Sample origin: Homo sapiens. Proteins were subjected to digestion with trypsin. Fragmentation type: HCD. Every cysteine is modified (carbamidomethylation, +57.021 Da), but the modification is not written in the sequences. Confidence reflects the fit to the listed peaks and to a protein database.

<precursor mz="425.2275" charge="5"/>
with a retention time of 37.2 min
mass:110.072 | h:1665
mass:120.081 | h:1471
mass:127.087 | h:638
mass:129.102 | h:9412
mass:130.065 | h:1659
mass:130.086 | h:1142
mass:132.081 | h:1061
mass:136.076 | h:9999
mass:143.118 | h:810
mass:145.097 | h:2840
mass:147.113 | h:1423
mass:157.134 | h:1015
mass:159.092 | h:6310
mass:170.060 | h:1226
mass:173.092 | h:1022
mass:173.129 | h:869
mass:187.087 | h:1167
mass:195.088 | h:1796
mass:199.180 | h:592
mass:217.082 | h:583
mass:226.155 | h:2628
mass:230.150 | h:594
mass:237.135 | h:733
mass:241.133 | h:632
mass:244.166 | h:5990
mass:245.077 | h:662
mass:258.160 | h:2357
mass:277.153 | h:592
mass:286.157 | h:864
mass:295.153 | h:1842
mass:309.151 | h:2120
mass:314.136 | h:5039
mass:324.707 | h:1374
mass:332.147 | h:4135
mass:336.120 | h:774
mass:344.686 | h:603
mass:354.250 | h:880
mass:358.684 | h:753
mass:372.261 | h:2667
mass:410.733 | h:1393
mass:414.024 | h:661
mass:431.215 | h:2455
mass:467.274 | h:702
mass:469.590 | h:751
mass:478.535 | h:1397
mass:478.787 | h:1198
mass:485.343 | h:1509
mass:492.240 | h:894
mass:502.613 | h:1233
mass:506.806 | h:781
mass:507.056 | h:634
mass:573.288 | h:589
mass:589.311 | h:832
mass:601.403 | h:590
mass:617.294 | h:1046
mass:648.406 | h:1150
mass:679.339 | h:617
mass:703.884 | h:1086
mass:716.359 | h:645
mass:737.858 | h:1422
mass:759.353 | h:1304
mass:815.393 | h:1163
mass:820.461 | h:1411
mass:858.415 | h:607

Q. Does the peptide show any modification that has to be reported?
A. Nope.

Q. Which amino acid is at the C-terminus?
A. Lysine (K)

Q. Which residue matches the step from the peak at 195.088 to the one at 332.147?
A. Measured gap 137.059 versus residue mass 137.059: a match to histidine (H).

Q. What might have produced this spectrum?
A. {"GHHVWVTKDELGDYLKPK": 0.99}

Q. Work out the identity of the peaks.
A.
m/z 147.11: y1
m/z 244.17: y2
m/z 372.26: y3
m/z 485.34: y4
m/z 648.41: y5
m/z 324.71: y5(2+)
m/z 820.46: y7
m/z 410.73: y7(2+)
m/z 467.27: y8(2+)
m/z 589.31: y10(2+)
m/z 703.88: y12(2+)
m/z 469.59: y12(3+)
m/z 502.61: y13(3+)
m/z 195.09: b2
m/z 332.15: b3
m/z 431.22: b4
m/z 617.29: b5
m/z 309.15: b5(2+)
m/z 716.36: b6
m/z 358.68: b6(2+)
m/z 737.86: b13(2+)
m/z 492.24: b13(3+)
m/z 129.10: y1-H2O
m/z 130.09: y1-NH3
m/z 226.16: y2-H2O
m/z 354.25: y3-H2O
m/z 314.14: b3-H2O
m/z 217.08: int(DE-CO)
m/z 230.15: int(TK)
m/z 237.14: int(HV)
m/z 245.08: int(DE)
m/z 258.16: int(VW-CO)
m/z 277.15: int(YL)
m/z 286.16: int(VW)
m/z 336.12: int(GDY)
m/z 110.07: H immonium
m/z 136.08: Y immonium
m/z 159.09: W immonium

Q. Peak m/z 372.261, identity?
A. m/z 372.261 is assigned as y3, that is, the last 3 residues (KPK), charge 1+.